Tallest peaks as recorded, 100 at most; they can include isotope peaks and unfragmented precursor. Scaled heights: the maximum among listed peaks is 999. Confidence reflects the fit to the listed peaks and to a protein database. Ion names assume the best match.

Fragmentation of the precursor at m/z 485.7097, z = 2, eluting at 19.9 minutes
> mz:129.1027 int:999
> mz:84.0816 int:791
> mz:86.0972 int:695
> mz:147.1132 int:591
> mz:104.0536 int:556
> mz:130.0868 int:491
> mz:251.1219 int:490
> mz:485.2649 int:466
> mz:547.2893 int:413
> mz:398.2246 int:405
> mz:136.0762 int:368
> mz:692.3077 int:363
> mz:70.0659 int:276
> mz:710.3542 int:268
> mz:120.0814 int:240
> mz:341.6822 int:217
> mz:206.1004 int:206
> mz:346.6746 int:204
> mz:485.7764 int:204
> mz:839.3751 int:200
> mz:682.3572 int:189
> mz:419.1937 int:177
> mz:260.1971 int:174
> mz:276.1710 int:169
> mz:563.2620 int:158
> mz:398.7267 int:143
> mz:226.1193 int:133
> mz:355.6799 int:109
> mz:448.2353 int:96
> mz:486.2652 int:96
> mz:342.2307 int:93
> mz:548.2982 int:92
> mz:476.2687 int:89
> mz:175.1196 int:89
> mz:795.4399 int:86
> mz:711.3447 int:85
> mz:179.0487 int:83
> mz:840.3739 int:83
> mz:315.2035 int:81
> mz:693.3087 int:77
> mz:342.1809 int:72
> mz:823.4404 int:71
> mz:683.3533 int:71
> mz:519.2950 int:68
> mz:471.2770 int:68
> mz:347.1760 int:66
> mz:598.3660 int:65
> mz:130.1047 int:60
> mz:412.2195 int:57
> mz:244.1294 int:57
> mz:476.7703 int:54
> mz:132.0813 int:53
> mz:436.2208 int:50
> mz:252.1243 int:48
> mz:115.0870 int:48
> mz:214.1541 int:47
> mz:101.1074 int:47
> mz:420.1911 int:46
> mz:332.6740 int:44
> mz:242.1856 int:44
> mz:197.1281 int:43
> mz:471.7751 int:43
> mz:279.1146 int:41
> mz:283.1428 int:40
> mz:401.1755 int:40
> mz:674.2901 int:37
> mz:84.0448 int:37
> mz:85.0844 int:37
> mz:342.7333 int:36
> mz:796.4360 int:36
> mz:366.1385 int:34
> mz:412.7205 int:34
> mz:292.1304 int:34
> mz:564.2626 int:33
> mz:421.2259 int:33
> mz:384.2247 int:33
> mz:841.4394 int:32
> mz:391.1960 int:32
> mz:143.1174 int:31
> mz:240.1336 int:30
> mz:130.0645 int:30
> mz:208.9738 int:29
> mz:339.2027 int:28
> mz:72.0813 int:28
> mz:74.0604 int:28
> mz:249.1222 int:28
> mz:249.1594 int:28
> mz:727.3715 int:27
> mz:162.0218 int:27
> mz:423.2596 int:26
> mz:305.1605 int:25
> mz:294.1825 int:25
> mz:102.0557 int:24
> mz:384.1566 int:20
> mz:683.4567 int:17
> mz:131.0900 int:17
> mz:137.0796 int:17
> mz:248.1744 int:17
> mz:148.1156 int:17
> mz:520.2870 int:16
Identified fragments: {"179.0487": "y1", "292.1304": "y2", "448.2353": "y3", "563.2620": "y4", "692.3077": "y5", "839.3751": "y6", "420.1911": "y6(2+)", "279.1146": "b2", "674.2901": "y5-18", "251.1219": "a2", "84.0448": "Imm-E-18", "86.0972": "Imm-L/I", "102.0557": "Imm-E", "104.0536": "Imm-M", "120.0814": "Imm-F", "252.1243": "a2 isotope", "564.2626": "y4 isotope", "693.3087": "y5 isotope", "840.3739": "y6 isotope"}
Putative IDs: {"MFEDRLC[+57.0215]": "highly likely, 90%"}
PTMs: carbamidomethylation on C7
Chemical formula: C40H63N11O13S2
Calculated mass: 969.4048 Da
Error: +0.0 ppm
Bonds covered: 6 of 6
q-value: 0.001
From protein: Glutathione S-transferase class-mu 26 kDa isozyme (P08515)
Protein's organism: Schistosoma japonicum
Precursor neutral mass: 969.405 Da
Peptide ends: one end was not made by the enzyme
Order not fixed by the main ion series: none

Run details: The sample under study is from Homo sapiens. Digestion of the proteins employed trypsin. For these measurements the instrument was Q Exactive and fragmentation was done by HCD.